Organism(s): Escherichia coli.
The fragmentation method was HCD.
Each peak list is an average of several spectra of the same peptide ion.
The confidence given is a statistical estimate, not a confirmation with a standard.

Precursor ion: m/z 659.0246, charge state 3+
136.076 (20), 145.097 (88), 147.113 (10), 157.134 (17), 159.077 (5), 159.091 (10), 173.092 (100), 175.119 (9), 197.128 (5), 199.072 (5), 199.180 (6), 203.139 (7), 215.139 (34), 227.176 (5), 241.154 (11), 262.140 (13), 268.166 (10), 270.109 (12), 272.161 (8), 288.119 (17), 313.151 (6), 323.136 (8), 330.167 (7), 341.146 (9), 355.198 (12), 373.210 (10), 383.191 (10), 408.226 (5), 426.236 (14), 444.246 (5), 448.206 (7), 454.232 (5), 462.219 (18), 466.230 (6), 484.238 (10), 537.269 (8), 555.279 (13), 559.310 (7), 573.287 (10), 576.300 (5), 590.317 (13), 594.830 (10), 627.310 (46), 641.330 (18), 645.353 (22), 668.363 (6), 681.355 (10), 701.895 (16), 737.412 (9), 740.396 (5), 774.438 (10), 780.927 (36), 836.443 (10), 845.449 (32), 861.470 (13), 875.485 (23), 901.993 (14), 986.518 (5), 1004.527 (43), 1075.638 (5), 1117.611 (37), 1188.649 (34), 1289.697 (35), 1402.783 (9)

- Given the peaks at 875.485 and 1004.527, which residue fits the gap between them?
  Gap: 129.042 | Match: glutamate (E) | Residue mass: 129.043

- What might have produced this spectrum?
  TAIESALTALETALKGE(me)DK - 85%; else TAIESALTALETALK(me)GEDK - 5%

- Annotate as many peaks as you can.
  147.11 y1 | 262.14 y2 | 462.22 y4 | 590.32 y5 | 774.44 y7 | 875.49 y8 | 1004.53 y9 | 1117.61 y10 | 559.31 y10^2 | 1188.65 y11 | 594.83 y11^2 | 1289.70 y12 | 645.35 y12^2 | 1402.78 y13 | 701.90 y13^2 | 737.41 y14^2 | 780.93 y15^2 | 845.45 y16^2 | 901.99 y17^2 | 173.09 b2 | 573.29 b6 | 986.52 y9-18 | 836.44 y16-18^2 | 268.17 b3-18 | 484.24 b5-18 | 555.28 b6-18 | 668.36 b7-18 | 145.10 a2 | 159.08 internal-SA | 197.13 internal-LT-18 | 215.14 internal-LT | 270.11 internal-ESA-18 | 272.16 internal-SAL | 288.12 internal-ESA | 330.17 internal-IES | 373.21 internal-SALT

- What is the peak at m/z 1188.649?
  mz=1188.649; ion=y11; description=the last 11 residues (ALETALKGEDK), charge 1+

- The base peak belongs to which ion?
  Assignment for m/z 173.092: b2, i.e. the first 2 residues (TA), charge 1+.

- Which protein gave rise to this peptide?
  Chaperone protein DnaK (dnaK, P0A6Y8), residues 563 to 581.

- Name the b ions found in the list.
  b2 and b6.